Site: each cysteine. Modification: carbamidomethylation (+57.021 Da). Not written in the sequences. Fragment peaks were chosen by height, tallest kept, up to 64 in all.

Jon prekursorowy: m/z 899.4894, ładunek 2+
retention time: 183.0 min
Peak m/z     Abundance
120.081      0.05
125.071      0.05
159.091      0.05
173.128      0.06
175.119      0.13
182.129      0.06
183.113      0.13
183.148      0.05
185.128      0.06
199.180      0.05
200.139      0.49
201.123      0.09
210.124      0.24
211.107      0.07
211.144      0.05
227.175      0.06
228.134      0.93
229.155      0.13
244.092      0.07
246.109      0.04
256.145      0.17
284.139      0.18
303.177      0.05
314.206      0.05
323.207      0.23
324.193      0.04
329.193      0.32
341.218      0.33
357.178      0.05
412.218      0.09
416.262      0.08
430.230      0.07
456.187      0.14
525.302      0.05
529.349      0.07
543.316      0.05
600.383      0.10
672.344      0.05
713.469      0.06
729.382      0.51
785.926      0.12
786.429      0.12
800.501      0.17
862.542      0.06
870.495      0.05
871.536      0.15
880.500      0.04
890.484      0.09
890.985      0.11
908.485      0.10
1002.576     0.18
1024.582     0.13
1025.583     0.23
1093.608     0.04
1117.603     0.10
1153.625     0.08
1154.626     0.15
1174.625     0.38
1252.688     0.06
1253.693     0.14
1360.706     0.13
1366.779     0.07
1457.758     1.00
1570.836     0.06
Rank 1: QVIPWGDMASLALLQR
Match confidence: very strong, 99%
Mods: none | Molecular formula: C81H132N22O22S | Intensity explained: 76% | Backbone bonds with an ion: 14 of 15 | Protein: Vacuolar protein sorting-associated protein 29 (VPS29, Q9UBQ0) | Location: 89-104 | Precursor neutral mass: 1796.964 Da | Order not shown by the fragments: Q1-V2
Peak labels:
ion	m/z
y1	175.119
y2	303.177
y3	416.262
y4	529.349
y5	600.383
y6	713.469
y7	800.501
y8	871.536
y9	1002.576
y10	1117.603
y11	1174.625
y12	1360.706
y13	1457.758
y13^2+	729.382
y14	1570.836
y14^2+	785.926
b2	228.134
b3	341.218
y12-NH3^2+	672.344
b2-H2O	210.124
b2-NH3	211.107
b3-H2O	323.207
b3-NH3	324.193
a2	200.139
prec-H2O^2+	890.484
internal SL-CO	173.128
internal SL-H2O	183.113
internal IP-CO	183.148
internal LA	185.128
internal LL-CO	199.180
internal SL	201.123
internal IP	211.144
internal LL	227.175
internal PW-CO	256.145
internal PW	284.139
internal PWGD	456.187
immonium W	159.091
y14^2+ isotope	786.429
prec-H2O^2+ isotope	890.985

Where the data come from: Origin (species): Homo sapiens. Recorded for this sample: material: prostate tissue, FFPE radical prostatectomy; extract: whole cell protein extract, FASP digest; method: super-SILAC spike-in, SAX fractionation, Q Exactive. The experiment used HCD for fragmentation.